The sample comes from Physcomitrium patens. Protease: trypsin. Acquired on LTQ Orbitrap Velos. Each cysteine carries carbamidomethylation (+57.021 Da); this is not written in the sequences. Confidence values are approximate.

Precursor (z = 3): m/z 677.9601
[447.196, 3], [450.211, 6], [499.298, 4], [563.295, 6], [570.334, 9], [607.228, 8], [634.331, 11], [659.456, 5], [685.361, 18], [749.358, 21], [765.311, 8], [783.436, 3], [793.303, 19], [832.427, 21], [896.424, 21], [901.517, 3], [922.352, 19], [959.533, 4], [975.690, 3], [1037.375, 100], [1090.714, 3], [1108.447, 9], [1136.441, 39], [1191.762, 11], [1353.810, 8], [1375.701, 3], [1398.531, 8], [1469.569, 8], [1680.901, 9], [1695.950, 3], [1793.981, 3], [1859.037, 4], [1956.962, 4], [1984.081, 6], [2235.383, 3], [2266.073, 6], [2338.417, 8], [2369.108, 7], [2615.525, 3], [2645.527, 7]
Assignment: [-17.0265]-QPTHCWEDVFDAIM[+15.9949]GAR (confidence 0.99)
PTMs: cyclisation to pyroglutamate on the N-terminus and oxidation on M14
Share of listed intensity explained: 76%
Bond coverage: 10 of 16
Protein match: Phospholipase D (LOC112287898, A9S9E2)
Position in protein: 206-222
Stretches of unproven order: Q1-H4, M14-R17
Assigned peaks: 447.196 [b4] | 450.211 [y4] | 499.298 [y5-CH4SO] | 563.295 [y5] | 570.334 [y6-CH4SO] | 607.228 [b5] | 634.331 [y6] | 685.361 [y7-CH4SO] | 749.358 [y7] | 765.311 [a6] | 793.303 [b6] | 832.427 [y8-CH4SO] | 896.424 [y8] | 922.352 [b7] | 1037.375 [b8] | 1108.447 [a9] | 1136.441 [b9] | 1398.531 [b11] | 1469.569 [b12]